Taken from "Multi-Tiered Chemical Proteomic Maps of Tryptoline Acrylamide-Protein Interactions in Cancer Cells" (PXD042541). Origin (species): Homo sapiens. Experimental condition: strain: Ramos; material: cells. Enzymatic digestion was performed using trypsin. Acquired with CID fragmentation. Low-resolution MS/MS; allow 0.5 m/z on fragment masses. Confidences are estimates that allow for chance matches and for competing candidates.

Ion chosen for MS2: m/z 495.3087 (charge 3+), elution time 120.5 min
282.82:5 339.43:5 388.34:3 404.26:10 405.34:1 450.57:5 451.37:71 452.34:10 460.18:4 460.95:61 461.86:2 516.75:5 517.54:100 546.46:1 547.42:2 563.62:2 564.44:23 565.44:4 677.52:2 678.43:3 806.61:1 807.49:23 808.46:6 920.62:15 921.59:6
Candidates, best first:
#1 (tmtpro)-ELMELLK(tmtpro) (0.98)
Modified residues: a TMTpro tag on the N-terminus and a TMTpro tag on K7; Calculated mass: 1482.8977 Da; Intensity explained: 93%; Bonds covered: 5 of 6; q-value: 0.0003; Protein match: Lymphoid-specific helicase (HELLS, Q9NRZ9); Observed mass: 1482.904 Da; Order not shown by the fragments: E1-L2
Ions assigned:
* 451.37 = y1
* 564.44 = y2
* 282.82 = y2^2
* 677.52 = y3
* 339.43 = y3^2
* 806.61 = y4
* 547.42 = b2
* 678.43 = b3
* 807.49 = b4
* 460.95 = b5^2
* 517.54 = b6^2
* 546.46 = y2-H2O
* 404.26 = b4^2 or y4^2
* 920.62 = b5 or y5-NH3
* 452.34 = y1+i
* 565.44 = y2+i
* 808.46 = b4+i